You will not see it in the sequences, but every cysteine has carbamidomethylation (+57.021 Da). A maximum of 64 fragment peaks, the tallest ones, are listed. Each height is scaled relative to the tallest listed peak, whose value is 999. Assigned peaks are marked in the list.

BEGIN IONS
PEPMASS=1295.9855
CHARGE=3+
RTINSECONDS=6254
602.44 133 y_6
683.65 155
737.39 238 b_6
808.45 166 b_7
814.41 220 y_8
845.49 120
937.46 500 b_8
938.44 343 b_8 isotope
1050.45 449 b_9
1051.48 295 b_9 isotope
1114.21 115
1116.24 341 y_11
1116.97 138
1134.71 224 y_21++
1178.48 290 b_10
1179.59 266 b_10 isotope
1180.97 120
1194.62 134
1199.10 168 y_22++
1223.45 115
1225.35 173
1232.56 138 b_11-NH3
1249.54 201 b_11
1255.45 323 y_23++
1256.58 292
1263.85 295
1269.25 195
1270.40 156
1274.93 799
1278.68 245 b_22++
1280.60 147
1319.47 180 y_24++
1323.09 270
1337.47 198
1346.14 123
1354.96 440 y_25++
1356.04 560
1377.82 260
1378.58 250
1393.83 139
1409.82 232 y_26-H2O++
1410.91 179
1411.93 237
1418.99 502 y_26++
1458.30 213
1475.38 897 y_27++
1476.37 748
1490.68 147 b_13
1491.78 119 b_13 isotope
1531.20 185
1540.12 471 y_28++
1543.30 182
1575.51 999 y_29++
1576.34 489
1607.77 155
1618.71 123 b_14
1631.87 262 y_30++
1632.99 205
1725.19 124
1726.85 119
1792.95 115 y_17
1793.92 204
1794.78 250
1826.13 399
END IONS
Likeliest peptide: VHEEEIAELQAQIQYAQISVEM[Oxidation]DVSSKPDLSAALK (confidence 0.90)
Mass error: -0.2 ppm
Protein's organism: Mus musculus
Observed mass: 3884.935 Da
Order not fixed by the main ion series: V1-E5, Y15-I18, S19-M22, D23-V24, S25-K27, P28-D29, L30-K35

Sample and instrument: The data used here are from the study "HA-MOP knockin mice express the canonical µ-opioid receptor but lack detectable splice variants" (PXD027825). Material from Mus musculus was analysed. Sample conditions: material: brain HA immunoprecipitate, HA-MOP gel band; genotype: HA-MOP knock-in (HA-tagged Oprm1); treatment: etonitazene; dose: 30 µg/kg i.p; time: 30 min; extract: anti-HA immunoprecipitation, in-gel tryptic digest. Proteins were cut into peptides with trypsin. MS instrument: LTQ Orbitrap Velos | fragmentation: CID. MS2 resolution: low (0.5 m/z tolerance).